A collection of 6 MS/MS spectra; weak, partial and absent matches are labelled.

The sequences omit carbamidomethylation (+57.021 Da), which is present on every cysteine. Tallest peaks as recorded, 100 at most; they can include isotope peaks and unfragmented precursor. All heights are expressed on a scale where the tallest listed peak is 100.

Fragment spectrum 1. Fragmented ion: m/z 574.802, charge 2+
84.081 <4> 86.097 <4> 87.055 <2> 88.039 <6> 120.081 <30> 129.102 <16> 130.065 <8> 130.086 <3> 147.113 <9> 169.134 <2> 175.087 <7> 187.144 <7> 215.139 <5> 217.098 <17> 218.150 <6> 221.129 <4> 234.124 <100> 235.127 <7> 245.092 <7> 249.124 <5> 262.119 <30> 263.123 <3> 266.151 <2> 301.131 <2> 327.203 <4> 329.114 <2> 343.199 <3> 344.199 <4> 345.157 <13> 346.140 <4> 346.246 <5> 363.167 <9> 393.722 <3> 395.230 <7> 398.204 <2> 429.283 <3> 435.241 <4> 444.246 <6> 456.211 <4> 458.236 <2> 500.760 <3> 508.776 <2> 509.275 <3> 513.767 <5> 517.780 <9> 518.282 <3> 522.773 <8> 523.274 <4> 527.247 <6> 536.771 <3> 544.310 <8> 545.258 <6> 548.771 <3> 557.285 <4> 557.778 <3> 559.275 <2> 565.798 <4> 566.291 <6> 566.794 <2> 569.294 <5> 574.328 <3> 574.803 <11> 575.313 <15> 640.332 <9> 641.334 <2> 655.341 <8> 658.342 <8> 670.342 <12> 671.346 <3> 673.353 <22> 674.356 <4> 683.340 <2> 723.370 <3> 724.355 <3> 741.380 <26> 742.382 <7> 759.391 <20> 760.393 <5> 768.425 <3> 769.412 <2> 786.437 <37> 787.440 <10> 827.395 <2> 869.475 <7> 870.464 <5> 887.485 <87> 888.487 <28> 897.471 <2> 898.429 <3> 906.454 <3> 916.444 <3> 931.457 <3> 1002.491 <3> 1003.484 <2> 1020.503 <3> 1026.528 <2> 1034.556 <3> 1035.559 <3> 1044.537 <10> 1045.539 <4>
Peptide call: none found
Observed mass: 1147.589 Da

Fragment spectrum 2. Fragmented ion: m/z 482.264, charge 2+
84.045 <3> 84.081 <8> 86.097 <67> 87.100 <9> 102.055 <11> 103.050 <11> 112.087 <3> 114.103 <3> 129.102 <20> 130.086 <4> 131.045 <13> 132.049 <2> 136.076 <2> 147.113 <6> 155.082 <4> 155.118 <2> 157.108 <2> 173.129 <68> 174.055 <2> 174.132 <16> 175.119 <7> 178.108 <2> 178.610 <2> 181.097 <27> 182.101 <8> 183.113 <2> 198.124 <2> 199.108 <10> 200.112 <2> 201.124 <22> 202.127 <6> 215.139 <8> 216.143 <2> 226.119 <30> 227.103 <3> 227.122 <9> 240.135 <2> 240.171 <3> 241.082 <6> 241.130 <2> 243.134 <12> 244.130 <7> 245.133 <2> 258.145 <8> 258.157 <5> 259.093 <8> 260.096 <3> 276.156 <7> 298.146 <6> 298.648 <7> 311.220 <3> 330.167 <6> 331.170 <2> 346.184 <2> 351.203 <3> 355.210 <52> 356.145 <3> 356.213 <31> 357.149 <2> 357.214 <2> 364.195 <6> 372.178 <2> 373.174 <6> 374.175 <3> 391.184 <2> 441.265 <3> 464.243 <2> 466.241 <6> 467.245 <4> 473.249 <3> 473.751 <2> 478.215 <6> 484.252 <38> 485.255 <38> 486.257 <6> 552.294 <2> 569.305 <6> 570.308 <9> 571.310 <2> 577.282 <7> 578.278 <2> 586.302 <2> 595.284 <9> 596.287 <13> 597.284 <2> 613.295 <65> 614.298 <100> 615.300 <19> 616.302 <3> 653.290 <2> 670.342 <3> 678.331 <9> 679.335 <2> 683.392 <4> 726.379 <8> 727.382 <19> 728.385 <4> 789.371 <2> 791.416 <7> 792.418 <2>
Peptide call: unassigned
Observed mass: 962.513 Da

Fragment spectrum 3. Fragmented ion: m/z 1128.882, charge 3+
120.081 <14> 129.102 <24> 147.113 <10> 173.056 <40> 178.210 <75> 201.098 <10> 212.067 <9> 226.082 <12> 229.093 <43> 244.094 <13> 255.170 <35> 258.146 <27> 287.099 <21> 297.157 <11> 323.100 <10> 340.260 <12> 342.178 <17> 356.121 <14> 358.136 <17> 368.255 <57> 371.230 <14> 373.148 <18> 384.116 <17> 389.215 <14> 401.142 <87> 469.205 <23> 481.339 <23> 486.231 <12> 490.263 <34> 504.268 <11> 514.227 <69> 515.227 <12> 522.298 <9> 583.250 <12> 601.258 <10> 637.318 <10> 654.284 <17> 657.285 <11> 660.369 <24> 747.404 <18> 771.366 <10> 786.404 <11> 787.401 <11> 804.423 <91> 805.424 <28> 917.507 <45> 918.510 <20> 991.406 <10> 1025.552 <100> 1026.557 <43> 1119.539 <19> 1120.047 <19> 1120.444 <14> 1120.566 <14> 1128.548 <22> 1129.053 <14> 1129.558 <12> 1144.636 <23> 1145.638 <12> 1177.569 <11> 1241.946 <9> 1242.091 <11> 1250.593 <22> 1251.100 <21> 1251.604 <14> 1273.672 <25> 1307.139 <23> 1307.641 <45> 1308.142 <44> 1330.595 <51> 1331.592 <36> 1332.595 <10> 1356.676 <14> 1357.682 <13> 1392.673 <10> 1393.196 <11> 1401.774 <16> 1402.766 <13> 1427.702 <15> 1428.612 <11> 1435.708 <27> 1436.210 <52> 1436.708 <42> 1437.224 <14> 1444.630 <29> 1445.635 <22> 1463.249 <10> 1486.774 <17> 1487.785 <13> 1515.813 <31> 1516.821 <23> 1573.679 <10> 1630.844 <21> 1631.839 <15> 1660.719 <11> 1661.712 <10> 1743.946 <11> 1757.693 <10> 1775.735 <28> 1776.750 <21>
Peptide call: not identified
Observed mass: 3383.624 Da

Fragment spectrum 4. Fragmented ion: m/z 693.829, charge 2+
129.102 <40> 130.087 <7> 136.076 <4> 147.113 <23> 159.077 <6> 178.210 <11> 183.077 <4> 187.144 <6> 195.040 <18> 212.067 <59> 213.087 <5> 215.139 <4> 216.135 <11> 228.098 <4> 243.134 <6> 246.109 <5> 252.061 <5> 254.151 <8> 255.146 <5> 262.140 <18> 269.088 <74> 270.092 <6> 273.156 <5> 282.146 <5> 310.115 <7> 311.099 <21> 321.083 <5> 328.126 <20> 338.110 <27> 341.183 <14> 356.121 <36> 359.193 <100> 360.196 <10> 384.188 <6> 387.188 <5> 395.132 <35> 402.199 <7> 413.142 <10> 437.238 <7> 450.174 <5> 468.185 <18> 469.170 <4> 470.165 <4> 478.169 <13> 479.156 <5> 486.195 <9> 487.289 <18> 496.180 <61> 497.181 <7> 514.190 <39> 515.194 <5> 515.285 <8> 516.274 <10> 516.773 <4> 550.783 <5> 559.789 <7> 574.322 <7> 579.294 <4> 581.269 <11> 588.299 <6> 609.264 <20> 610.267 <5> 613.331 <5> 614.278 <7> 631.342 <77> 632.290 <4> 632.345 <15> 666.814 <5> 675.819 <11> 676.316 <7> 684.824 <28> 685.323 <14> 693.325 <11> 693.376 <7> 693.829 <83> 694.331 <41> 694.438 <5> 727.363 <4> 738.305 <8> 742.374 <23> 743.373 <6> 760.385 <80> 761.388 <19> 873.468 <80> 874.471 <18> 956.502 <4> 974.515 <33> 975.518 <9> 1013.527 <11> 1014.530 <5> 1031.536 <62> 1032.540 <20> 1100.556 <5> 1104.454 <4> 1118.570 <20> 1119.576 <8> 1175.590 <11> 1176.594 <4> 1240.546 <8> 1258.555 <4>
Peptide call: M[Oxidation]YTTIEQQIDK selected as M+1 (90%)
Modifications: oxidation on M1
Observed mass: 1385.643 Da (M+1 peak)
Peak labels:
129.102	y1-18
130.087	y1-17
136.076	immonium Y
147.113	y1
262.140	y2
437.238	y7(2+)
613.331	y5-18
631.342	y5
632.345	y5 isotope
684.824	precursor-17(2+)
685.323	precursor-17(2+) isotope
693.325	precursor(2+)
693.829	precursor(2+) isotope
694.331	precursor(2+) 2nd isotope
742.374	y6-18
743.373	y6-18 isotope
760.385	y6
761.388	y6 isotope
873.468	y7
874.471	y7 isotope
956.502	y8-18
974.515	y8
975.518	y8 isotope

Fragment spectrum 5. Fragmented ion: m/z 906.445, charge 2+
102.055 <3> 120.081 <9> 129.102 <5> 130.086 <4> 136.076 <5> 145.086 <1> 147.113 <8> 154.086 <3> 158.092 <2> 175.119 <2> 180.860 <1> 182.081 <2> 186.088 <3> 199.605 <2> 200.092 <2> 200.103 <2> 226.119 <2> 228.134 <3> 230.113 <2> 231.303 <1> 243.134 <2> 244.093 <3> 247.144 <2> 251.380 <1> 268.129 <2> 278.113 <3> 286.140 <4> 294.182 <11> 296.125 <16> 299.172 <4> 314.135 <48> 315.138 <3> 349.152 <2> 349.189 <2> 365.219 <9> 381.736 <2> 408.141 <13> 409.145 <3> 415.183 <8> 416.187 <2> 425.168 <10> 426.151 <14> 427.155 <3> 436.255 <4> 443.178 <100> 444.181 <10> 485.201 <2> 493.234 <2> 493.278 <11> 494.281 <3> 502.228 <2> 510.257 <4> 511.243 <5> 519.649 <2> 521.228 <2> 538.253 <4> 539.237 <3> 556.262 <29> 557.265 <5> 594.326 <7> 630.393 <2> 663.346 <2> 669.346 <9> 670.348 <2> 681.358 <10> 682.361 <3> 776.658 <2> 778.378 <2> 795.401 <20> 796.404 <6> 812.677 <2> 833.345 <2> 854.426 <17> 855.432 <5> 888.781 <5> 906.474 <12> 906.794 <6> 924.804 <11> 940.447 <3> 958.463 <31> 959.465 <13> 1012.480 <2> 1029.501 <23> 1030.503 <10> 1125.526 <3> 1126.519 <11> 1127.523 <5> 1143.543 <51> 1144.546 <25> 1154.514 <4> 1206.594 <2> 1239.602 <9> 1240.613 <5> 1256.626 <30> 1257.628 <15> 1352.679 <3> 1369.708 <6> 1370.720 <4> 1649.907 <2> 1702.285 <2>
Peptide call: unknown
Observed mass: 1810.875 Da

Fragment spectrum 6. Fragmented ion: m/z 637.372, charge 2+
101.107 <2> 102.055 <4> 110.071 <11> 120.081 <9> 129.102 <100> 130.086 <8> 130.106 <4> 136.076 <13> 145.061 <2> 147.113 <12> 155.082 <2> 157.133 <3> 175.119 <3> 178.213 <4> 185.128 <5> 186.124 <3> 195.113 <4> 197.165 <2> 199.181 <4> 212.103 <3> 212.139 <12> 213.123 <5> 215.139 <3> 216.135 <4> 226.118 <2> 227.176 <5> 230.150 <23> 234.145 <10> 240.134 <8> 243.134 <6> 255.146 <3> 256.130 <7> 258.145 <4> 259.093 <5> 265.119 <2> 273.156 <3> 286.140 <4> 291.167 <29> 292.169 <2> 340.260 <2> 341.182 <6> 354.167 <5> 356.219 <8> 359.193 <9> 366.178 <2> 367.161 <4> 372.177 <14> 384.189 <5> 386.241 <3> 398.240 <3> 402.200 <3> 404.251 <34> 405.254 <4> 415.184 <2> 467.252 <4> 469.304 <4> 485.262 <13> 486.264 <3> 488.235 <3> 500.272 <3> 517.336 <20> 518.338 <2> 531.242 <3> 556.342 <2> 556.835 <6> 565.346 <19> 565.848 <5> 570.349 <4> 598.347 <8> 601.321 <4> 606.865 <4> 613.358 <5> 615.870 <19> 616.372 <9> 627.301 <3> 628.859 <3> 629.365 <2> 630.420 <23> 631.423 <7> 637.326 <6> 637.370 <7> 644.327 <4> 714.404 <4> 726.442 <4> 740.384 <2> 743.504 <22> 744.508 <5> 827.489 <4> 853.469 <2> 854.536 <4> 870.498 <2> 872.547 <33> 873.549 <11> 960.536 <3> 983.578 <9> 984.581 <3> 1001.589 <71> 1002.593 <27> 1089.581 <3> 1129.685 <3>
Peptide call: [Acetyl]-TKEEILILGSK selected as M+1 (99%)
Modifications: acetylation on the N-terminus
Observed mass: 1272.729 Da (M+1 peak)
Peak labels:
101.107	immonium K
102.055	immonium E
129.102	y1-18
130.086	y1-17
130.106	y1-18 isotope
145.061	int. GS
147.113	y1
199.181	int. IL-28
215.139	int. EI-28
216.135	y2-18
227.176	int. IL
230.150	int. KE-28
234.145	y2
240.134	int. KE-18
243.134	int. EI
258.145	int. KE
259.093	int. EE
273.156	y3-18
291.167	y3
292.169	y3 isotope
340.260	int. ILI
354.167	int. EEI-18
356.219	int. EIL
372.177	int. EEI
386.241	y4-18
404.251	y4
405.254	y4 isotope
469.304	int. EILI
485.262	int. EEIL
486.264	int. EEIL isotope
500.272	int. KEEI
517.336	y5
518.338	y5 isotope
556.342	y10-18(2+)
556.835	y10-17(2+)
565.346	y10(2+)
565.848	y10(2+) isotope
630.420	y6
631.423	y6 isotope
743.504	y7
744.508	y7 isotope
854.536	y8-18
872.547	y8
873.549	y8 isotope
983.578	y9-18
984.581	y9-18 isotope
1001.589	y9
1002.593	y9 isotope
1129.685	y10

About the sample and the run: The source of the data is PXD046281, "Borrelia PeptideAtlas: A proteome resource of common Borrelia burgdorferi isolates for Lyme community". The sample material stems from Borreliella burgdorferi.